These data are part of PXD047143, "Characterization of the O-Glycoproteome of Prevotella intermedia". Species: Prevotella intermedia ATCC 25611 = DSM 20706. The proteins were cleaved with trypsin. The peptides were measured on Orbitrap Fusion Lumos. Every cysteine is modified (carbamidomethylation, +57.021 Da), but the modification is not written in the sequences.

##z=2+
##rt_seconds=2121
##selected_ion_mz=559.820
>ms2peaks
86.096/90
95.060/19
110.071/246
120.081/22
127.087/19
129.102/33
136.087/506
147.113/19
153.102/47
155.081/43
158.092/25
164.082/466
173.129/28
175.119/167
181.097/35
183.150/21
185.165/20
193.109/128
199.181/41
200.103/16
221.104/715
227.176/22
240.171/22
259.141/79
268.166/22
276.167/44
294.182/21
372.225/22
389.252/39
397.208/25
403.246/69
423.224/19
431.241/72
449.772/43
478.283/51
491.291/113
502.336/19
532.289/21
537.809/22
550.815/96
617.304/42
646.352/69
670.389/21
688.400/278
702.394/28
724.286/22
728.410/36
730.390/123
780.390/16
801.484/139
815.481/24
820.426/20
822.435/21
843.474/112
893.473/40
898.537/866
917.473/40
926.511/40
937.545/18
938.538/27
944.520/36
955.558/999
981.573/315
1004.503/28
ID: (+26)-HGPIEGLITR (confidence 80%)
Peak annotations: 175.119 (y1+), 276.167 (y2+), 389.252 (y3+), 502.336 (y4+), 688.400 (y6+), 801.484 (y7+), 898.537 (y8+), 449.772 (y8++), 955.558 (y9+), 478.283 (y9++), 164.082 (b1+), 221.104 (b2+), 431.241 (b4+), 617.304 (b6+), 730.390 (b7+), 843.474 (b8+), 944.520 (b9+), 158.092 (y1-NH3+), 259.141 (y2-NH3+), 372.225 (y3-NH3+), 670.389 (y6-H2O+), 937.545 (y9-H2O+), 938.538 (y9-NH3+), 926.511 (b9-H2O+), 136.087 (a1+), 193.109 (a2+), 403.246 (a4+), 702.394 (a7+), 815.481 (a8+), 550.815 (precursor-H2O++), 127.087 (int. GP-CO), 155.081 (int. GP), 199.181 (int. LI-CO), 227.176 (int. LI), 268.166 (int. GPI), 397.208 (int. GPIE), 86.096 (imm L/I), 110.071 (imm H)